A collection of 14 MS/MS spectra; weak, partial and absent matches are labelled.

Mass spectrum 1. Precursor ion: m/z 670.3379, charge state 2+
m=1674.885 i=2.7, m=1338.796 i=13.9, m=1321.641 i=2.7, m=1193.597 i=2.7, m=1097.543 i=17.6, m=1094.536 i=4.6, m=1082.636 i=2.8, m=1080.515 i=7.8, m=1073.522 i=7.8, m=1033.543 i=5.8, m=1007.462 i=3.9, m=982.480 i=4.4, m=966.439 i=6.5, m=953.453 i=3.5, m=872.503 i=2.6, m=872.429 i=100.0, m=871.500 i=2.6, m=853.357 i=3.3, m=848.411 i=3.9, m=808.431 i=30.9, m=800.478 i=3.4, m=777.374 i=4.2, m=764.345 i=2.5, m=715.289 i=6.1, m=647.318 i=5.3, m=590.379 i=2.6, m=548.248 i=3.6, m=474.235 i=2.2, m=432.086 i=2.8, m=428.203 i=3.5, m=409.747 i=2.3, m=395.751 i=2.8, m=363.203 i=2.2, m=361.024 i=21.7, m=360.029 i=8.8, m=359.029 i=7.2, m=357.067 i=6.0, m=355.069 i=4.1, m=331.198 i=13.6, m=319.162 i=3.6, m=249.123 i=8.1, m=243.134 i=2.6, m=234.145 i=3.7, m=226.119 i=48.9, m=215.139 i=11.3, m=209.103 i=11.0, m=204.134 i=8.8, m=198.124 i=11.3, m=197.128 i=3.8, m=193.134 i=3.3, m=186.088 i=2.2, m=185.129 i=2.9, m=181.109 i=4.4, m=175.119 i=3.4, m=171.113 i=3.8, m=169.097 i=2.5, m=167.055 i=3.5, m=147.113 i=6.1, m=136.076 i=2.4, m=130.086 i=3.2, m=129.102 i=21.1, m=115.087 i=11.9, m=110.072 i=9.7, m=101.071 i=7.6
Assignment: ELPQPQVEM[+15.9949]PR (prob. 0.95)
Formula: C57H94N16O19S | Calculated monoisotopic mass: 1338.6602 Da | Residues the ladder does not order: E1-L2, P3-Q4, P5-Q6, E8-P10
What each peak is:
  101.071 imm Q
  175.119 y1
  215.139 a2
  243.134 b2
  428.203 y7-17(2+)
  548.248 y4
  647.318 y5
  808.431 y7-64
  872.429 y7
  982.480 y8-18
  1033.543 y9-64
  1080.515 y9-17
  1097.543 y9
  1193.597 y10-17

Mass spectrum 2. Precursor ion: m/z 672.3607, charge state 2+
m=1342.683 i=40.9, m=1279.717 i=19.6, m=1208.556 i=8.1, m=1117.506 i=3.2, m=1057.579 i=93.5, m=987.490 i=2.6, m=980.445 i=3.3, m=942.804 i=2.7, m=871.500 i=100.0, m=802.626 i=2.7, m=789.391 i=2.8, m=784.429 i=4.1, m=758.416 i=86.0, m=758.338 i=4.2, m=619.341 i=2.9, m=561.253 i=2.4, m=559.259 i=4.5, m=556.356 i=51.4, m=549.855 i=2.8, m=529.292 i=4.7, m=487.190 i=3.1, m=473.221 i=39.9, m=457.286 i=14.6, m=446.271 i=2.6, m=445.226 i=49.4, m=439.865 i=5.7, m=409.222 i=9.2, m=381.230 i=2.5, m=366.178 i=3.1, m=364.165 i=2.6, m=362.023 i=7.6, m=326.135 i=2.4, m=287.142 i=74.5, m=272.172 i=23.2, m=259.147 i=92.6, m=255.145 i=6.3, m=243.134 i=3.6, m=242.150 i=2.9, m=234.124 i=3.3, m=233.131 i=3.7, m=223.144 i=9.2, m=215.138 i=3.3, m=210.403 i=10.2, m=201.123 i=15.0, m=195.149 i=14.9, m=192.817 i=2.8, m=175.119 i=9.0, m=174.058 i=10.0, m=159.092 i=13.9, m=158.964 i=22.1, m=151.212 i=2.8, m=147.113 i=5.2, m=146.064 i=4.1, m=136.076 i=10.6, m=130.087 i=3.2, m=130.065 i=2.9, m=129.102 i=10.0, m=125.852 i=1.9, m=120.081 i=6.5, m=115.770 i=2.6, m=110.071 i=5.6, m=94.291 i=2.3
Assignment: [+42.0106]-MLWISDVGKPR (prob. 0.80); none of these (prob. 0.20)
What each peak is:
  146.064 a1
  159.092 imm W
  174.058 b1
  175.119 y1
  201.123 internal-IS
  255.145 y2-17
  259.147 a2
  272.172 y2
  287.142 b2
  445.226 a3
  457.286 y4
  473.221 b3
  529.292 y9(2+)
  556.356 y5
  758.416 y7
  871.500 y8
  1057.579 y9

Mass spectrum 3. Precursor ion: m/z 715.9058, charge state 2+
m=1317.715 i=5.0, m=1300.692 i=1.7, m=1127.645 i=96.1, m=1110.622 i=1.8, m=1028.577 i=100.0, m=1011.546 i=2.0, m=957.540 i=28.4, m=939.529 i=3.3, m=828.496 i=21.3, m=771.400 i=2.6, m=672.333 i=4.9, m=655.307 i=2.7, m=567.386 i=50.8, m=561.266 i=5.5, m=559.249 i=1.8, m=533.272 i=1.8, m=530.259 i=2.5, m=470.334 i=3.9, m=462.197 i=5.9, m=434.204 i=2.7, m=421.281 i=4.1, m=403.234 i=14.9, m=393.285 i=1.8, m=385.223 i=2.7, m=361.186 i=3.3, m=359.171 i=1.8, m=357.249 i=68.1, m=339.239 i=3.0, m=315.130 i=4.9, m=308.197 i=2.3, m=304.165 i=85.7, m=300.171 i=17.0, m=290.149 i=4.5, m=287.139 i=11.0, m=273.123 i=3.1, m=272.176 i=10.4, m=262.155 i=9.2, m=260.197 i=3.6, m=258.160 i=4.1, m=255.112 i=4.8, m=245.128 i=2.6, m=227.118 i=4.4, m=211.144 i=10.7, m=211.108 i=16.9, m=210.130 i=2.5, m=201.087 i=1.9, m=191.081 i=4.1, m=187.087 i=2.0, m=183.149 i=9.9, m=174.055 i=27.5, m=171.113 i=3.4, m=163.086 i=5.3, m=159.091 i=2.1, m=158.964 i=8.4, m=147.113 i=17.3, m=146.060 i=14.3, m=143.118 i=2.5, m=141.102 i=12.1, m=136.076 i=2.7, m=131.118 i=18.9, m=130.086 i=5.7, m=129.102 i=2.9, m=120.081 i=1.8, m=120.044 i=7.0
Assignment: IW[+3.9949]VAENFPLPIK (prob. 0.90)
Formula: C70H107N15O17 | Calculated monoisotopic mass: 1429.7969 Da | Residues the ladder does not order: N6-F7
What each peak is:
  120.081 imm F
  129.102 y1-18
  130.086 y1-17
  143.118 internal-VA-28
  147.113 y1
  159.091 imm W
  171.113 internal-VA
  183.149 internal-PL-28
  201.087 internal-AE
  211.144 internal-PL
  245.128 internal-FP
  260.197 y2
  262.155 internal-W[+3.9949]V-28
  290.149 internal-W[+3.9949]V
  304.165 b2
  308.197 internal-PLP
  315.130 internal-AEN
  339.239 y3-18
  357.249 y3
  359.171 internal-NFP
  361.186 internal-W[+3.9949]VA
  385.223 b3-18
  403.234 b3
  421.281 internal-PLPI
  462.197 internal-AENF
  470.334 y4
  567.386 y5
  828.496 y7
  939.529 y8-18
  957.540 y8
  1011.546 y9-17
  1028.577 y9
  1110.622 y10-17
  1127.645 y10
  1300.692 y11-17
  1317.715 y11

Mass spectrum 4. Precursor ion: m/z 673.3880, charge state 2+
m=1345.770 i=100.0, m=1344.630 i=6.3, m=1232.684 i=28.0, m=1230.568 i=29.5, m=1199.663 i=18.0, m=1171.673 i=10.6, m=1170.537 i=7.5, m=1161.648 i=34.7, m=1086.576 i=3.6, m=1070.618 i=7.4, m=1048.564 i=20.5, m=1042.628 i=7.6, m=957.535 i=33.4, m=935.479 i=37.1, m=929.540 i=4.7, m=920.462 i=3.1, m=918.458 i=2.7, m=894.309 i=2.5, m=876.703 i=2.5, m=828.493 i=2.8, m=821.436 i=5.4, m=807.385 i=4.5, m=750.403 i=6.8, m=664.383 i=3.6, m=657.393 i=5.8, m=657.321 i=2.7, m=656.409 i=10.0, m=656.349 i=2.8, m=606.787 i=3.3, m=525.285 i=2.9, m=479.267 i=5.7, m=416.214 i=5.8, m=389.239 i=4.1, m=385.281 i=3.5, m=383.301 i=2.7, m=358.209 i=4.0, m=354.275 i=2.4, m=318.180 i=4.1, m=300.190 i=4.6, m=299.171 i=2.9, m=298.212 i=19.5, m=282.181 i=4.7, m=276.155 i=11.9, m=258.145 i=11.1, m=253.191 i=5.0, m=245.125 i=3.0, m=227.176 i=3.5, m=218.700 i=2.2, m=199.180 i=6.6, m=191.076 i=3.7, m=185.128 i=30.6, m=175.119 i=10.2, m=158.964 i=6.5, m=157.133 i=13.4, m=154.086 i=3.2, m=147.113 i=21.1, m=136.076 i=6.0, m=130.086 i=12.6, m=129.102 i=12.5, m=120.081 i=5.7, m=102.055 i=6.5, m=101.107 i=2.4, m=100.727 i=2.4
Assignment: IALINAPLEIEK and a sodium ion in place of a proton (+21.982 Da), position not fixed by the fragments (prob. 0.90)
What each peak is:
  101.107 imm K
  102.055 imm E
  129.102 y1-18
  130.086 y1-17
  147.113 y1
  157.133 a2
  185.128 b2
  199.180 internal-LI-28
  227.176 internal-LI
  258.145 y2-18
  276.155 y2
  282.181 internal-APL
  298.212 b3
  299.171 internal-INA
  389.239 y3
  664.383 precursor-18(2+)
  750.403 y6
  821.436 y7
  918.458 y8-17
  929.540 a9
  935.479 y8
  957.535 b9
  1042.628 a10
  1048.564 y9
  1070.618 b10
  1161.648 y10
  1171.673 a11
  1199.663 b11
  1232.684 y11
  1345.770 precursor

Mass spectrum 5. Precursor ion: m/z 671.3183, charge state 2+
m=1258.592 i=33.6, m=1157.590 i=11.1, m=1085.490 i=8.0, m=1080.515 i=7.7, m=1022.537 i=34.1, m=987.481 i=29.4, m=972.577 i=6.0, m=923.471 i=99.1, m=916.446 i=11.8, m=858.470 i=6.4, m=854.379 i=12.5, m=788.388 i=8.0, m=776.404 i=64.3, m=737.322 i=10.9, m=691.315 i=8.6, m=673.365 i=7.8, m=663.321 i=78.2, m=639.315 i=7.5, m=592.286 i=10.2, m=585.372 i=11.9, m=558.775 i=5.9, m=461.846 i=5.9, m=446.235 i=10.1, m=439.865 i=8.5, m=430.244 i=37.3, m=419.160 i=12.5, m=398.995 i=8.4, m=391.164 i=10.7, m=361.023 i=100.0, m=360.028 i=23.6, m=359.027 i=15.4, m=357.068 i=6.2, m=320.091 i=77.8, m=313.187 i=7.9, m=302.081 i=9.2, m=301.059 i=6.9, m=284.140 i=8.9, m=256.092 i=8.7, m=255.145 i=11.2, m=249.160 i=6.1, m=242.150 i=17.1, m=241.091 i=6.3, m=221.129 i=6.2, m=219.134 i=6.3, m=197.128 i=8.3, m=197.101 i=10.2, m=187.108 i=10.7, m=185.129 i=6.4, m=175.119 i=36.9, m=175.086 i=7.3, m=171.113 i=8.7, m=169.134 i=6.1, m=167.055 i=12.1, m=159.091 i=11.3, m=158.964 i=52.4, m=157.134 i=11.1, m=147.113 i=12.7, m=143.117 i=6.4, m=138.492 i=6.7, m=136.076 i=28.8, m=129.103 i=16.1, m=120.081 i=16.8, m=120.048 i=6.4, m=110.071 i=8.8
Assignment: DGM[+15.9949]VFIAW[+15.9949]QSR (prob. 0.70); none of these (prob. 0.30)
What each peak is:
  120.081 imm F
  159.091 imm W
  175.119 y1
  256.092 b3-64
  302.081 b3-18
  320.091 b3
  391.164 a4
  419.160 b4
  592.286 y4
  639.315 precursor-64(2+)
  663.321 y5
  776.404 y6
  923.471 y7
  1022.537 y8

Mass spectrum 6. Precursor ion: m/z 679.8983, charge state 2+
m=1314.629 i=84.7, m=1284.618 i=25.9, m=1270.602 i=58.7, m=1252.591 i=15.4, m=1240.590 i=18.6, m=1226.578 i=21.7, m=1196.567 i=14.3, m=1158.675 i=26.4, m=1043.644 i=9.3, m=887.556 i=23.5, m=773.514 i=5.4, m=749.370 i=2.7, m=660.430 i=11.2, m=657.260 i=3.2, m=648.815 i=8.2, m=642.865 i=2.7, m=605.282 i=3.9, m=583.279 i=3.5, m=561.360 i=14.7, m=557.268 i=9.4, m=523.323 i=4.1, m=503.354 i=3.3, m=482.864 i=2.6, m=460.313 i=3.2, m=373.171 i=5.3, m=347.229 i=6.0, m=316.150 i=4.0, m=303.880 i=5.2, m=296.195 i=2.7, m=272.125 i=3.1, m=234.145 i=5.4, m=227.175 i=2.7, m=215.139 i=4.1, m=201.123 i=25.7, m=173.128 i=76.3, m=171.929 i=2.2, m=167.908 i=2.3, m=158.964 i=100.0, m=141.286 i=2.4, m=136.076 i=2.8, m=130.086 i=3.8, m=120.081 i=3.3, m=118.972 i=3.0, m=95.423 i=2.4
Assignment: SIDGVNLVTILSK (prob. 0.99)
Formula: C60H107N15O20 | Calculated monoisotopic mass: 1357.7817 Da | Residues the ladder does not order: S1-I2, S12-K13
What each peak is:
  130.086 y1-17
  173.128 a2
  201.123 b2
  234.145 y2
  272.125 internal-DGV
  316.150 b3
  347.229 y3
  373.171 b4
  460.313 y4
  561.360 y5
  660.430 y6
  773.514 y7
  887.556 y8
  1043.644 y10
  1158.675 y11

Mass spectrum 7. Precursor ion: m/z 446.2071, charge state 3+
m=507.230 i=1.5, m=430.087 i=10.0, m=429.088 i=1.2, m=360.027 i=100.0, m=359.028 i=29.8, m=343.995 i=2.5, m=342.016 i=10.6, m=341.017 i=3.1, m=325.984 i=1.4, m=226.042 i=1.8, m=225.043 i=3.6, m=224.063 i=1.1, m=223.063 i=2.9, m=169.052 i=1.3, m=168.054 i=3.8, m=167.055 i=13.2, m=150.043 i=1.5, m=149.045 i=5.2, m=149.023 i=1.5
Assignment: WHLYTEGW[+31.9898]GR (prob. 0.35); none of these (prob. 0.65)
What each peak is:
  507.230 y4

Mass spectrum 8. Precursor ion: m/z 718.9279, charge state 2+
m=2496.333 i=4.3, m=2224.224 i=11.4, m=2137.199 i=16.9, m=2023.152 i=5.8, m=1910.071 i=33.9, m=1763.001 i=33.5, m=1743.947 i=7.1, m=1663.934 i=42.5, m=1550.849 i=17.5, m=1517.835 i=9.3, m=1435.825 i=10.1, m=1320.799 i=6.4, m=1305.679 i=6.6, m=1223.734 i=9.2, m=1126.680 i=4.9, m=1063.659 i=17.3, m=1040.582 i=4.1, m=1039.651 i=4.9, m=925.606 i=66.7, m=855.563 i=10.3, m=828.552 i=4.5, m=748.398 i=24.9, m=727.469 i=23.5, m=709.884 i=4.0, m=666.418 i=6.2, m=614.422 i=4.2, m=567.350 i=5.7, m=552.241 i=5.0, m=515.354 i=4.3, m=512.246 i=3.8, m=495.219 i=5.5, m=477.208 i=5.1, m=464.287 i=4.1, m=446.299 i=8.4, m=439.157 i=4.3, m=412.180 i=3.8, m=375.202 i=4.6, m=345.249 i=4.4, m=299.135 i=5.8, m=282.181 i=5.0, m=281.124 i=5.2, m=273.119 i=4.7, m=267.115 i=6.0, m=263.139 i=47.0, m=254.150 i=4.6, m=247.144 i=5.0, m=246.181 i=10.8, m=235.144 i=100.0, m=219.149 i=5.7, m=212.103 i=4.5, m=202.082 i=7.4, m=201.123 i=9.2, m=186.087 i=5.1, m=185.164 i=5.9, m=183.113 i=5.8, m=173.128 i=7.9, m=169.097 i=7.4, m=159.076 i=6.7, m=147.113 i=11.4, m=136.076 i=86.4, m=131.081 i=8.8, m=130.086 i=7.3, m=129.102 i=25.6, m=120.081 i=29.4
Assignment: VGGPSNPTLVK[+27.9949]VLK (prob. 0.90)
Formula: C65H113N17O19 | Calculated monoisotopic mass: 1435.8399 Da | Residues the ladder does not order: V1-G3, T8-L9, K11-L13
What each peak is:
  129.102 a2
  130.086 y1-17
  147.113 y1
  495.219 b6-17
  512.246 b6
  515.354 y4
  614.422 y5
  828.552 y7
  925.606 y8
  1039.651 y9
  1126.680 y10
  1223.734 y11

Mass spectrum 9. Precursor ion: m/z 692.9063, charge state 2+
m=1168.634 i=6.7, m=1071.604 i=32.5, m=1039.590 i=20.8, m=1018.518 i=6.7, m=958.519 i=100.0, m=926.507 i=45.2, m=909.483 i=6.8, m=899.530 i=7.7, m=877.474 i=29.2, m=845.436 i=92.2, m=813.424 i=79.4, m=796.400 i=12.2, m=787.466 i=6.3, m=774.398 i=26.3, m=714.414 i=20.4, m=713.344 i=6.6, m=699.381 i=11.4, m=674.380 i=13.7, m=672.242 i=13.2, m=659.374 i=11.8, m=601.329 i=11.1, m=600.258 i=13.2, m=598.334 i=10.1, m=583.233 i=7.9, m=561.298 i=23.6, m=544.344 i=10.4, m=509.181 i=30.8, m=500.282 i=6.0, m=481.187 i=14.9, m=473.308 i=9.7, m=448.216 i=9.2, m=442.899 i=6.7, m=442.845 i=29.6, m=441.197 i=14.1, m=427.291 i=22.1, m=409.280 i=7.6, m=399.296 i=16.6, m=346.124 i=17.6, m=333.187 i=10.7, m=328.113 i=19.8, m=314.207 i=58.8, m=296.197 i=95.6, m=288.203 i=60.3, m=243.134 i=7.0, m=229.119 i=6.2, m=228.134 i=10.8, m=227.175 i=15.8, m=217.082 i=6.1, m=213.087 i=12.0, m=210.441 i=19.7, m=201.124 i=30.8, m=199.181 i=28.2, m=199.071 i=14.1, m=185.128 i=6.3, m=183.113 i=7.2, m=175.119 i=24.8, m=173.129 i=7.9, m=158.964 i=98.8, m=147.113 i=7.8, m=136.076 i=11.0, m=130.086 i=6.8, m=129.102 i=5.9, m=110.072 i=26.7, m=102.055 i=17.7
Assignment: LSLIIADDANLVK (prob. 0.99)
Formula: C62H109N15O20 | Calculated monoisotopic mass: 1383.7973 Da | Residues the ladder does not order: L1-S2, N10-V12
What each peak is:
  129.102 y1-18
  130.086 y1-17
  147.113 y1
  173.129 a2
  183.113 b2-18
  201.124 b2
  296.197 b3-18
  314.207 b3
  399.296 a4
  409.280 b4-18
  427.291 b4
  473.308 y4
  544.344 y5
  659.374 y6
  774.398 y7
  845.436 y8
  958.519 y9
  1071.604 y10

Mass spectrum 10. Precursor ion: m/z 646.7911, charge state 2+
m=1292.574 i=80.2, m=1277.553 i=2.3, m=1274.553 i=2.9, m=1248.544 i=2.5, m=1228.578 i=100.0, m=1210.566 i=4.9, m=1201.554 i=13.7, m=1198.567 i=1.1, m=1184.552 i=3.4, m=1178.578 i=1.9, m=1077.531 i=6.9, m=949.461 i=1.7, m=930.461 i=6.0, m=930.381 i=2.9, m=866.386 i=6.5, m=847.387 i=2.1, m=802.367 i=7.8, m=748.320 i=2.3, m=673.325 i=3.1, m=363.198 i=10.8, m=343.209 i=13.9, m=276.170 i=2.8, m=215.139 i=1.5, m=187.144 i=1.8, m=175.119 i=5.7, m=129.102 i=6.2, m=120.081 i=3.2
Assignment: none found

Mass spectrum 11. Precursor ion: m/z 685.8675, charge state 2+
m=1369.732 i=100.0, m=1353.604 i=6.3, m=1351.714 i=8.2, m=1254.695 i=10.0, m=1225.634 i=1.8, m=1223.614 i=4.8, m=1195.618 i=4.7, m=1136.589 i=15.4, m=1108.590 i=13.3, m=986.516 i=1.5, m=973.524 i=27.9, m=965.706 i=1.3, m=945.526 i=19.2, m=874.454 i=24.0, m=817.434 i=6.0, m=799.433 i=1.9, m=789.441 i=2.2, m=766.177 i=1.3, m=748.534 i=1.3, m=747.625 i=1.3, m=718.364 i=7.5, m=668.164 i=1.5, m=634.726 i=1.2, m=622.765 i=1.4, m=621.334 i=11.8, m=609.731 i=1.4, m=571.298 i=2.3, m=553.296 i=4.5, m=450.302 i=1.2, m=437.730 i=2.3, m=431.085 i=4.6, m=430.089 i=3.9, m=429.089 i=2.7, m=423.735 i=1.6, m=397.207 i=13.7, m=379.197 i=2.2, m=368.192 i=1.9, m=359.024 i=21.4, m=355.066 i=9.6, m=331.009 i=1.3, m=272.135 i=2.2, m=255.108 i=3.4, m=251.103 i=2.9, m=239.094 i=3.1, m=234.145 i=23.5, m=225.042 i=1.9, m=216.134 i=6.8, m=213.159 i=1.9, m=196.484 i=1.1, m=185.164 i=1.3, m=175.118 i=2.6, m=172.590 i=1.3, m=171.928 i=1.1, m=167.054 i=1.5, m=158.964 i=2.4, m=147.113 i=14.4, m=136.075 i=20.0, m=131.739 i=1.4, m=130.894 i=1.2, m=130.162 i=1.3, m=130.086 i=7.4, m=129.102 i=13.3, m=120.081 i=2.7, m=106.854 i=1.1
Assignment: DRLWFVGVYSK isolated at M+1 (prob. 0.99)
Formula: C66H96N16O16 | Calculated monoisotopic mass: 1368.7190 Da | Residues the ladder does not order: L3-W4
What each peak is:
  120.081 imm F
  129.102 y1-18
  130.086 y1-17
  136.075 imm Y
  147.113 y1
  216.134 y2-18
  234.145 y2
  251.103 internal-YS
  255.108 b2-17
  272.135 b2
  368.192 b3-17
  379.197 y3-18
  397.207 y3
  437.730 b7(2+)
  553.296 y5
  571.298 b4
  718.364 b5
  789.441 a6
  799.433 y7
  817.434 b6
  874.454 b7
  945.526 a8
  973.524 b8
  1108.590 a9
  1136.589 b9
  1195.618 a10
  1223.614 b10
  1254.695 y10
  1369.732 precursor

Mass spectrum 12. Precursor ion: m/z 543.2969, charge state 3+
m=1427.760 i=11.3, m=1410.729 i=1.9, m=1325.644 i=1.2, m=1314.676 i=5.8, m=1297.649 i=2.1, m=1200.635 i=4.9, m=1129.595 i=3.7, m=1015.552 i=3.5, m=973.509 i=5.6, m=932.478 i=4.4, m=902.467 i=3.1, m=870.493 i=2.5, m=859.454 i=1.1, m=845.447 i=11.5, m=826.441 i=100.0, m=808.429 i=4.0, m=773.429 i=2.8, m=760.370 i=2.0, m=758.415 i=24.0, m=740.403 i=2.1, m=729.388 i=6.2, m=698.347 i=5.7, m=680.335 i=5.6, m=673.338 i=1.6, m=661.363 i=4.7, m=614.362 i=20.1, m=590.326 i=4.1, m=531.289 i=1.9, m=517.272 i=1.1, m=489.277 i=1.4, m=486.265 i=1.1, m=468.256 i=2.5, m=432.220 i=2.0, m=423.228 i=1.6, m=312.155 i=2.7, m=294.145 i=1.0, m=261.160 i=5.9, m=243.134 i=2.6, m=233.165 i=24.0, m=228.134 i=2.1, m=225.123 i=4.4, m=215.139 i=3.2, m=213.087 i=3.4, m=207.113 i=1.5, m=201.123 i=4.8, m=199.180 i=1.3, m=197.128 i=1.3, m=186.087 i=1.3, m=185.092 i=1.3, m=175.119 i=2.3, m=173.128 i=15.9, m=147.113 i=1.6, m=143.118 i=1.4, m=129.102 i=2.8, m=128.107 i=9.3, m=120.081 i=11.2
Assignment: SILNANLENKVQER (prob. 0.99)
Formula: C68H118N22O24 | Calculated monoisotopic mass: 1626.8689 Da | Residues the ladder does not order: S1-I2, N9-K10, Q12-E13
What each peak is:
  173.128 a2
  175.119 y1
  201.123 b2
  432.220 y3
  531.289 y4
  590.326 b11-17(2+)
  773.429 y6
  902.467 y7
  1015.552 y8
  1129.595 y9
  1200.635 y10
  1297.649 y11-17
  1314.676 y11
  1410.729 y12-17
  1427.760 y12

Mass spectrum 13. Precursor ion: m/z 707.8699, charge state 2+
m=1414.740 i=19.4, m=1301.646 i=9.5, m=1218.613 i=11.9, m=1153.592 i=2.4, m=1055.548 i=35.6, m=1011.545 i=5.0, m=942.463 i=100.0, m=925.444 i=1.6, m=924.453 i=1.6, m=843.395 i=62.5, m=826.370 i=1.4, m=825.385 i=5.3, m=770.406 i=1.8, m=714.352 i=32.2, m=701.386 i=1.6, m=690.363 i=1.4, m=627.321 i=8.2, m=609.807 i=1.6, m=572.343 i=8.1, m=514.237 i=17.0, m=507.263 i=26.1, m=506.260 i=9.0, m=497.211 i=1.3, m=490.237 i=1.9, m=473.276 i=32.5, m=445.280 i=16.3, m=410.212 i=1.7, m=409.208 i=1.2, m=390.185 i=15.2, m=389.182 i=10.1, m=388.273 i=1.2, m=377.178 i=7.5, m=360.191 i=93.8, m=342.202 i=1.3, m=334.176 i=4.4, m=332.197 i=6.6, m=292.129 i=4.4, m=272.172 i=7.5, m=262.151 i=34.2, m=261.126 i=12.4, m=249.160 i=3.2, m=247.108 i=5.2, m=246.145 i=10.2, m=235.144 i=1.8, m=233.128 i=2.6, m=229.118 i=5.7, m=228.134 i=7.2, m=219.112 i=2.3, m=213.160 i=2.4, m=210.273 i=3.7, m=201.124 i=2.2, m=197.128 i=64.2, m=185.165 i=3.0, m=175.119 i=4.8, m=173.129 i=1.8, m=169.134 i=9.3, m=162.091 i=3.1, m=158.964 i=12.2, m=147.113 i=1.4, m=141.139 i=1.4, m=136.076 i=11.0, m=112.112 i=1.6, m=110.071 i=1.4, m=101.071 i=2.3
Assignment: [+26.0157]-LGYIVESIHDSR (prob. 0.75); none of these (prob. 0.25)
What each peak is:
  110.071 imm H
  112.112 a1
  136.076 imm Y
  169.134 a2
  173.129 internal-SI-28
  175.119 y1
  185.165 internal-IV-28
  197.128 b2
  201.124 internal-SI
  213.160 internal-IV
  229.118 internal-VE
  262.151 y2
  332.197 a3
  334.176 internal-GYI
  342.202 internal-IVE
  360.191 b3
  377.178 y3
  445.280 a4
  473.276 b4
  497.211 y4-17
  514.237 y4
  572.343 b5
  609.807 y10(2+)
  627.321 y5
  701.386 b6
  714.352 y6
  770.406 b7-18
  825.385 y7-18
  826.370 y7-17
  843.395 y7
  924.453 y8-18
  925.444 y8-17
  942.463 y8
  1055.548 y9
  1153.592 b10
  1218.613 y10
  1414.740 precursor

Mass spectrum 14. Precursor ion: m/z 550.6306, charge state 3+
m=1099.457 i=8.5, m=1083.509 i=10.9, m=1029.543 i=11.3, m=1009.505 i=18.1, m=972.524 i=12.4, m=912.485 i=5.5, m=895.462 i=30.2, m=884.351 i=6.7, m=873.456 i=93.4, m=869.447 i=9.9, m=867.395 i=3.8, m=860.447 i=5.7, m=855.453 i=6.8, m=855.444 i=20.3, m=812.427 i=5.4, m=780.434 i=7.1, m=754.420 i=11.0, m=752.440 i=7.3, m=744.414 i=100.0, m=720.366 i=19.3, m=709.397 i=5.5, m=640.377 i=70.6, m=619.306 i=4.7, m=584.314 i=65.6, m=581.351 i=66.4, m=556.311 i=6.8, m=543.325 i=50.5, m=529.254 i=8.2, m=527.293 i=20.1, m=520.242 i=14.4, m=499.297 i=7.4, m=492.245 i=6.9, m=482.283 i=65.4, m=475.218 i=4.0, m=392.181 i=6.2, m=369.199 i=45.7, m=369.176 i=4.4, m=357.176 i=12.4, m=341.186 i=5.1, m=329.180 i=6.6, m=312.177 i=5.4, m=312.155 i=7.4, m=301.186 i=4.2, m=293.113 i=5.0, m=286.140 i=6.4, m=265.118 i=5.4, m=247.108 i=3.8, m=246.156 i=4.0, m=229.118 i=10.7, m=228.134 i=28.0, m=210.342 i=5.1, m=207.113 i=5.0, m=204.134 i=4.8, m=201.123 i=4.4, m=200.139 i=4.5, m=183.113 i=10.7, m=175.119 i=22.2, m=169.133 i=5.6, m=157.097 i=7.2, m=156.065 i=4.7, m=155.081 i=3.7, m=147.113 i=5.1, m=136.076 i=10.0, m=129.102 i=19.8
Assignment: RGDVVGPVDNPPTVAR isolated at M+1 (prob. 0.99)
Formula: C70H117N23O23 | Calculated monoisotopic mass: 1647.8693 Da | Residues the ladder does not order: R1-V5, P12-V14
What each peak is:
  175.119 y1
  246.156 y2
  312.155 internal-PVD
  312.177 y6-17(2+)
  341.186 b7(2+)
  369.176 internal-GPVD
  369.199 y7-17(2+)
  499.297 a5
  527.293 b5
  543.325 y5
  584.314 b6
  640.377 y6
  752.440 a8
  754.420 y7
  780.434 b8
  869.447 y8
  895.462 b9
  1009.505 b10

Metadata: Source organism: Candidatus Nitrosocaldus cavascurensis. The study investigates the subunit composition of the archaeal ammonia monooxygenase (AMO) complex using blue-native PAGE complexome profiling of membrane protein complexes. This dataset covers the thermophilic ammonia-oxidizing archaeon Nitrosocaldus cavascurensis, grown as a bioreactor batch culture; selected gel bands from one membrane preparation were analysed by mass spectrometry. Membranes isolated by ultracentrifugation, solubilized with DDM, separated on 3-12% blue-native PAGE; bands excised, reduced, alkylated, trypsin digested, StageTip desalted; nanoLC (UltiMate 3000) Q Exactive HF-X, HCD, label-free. The protease here was trypsin. Where isotope peaks gave a fragment's charge, it was converted to its singly charged m/z.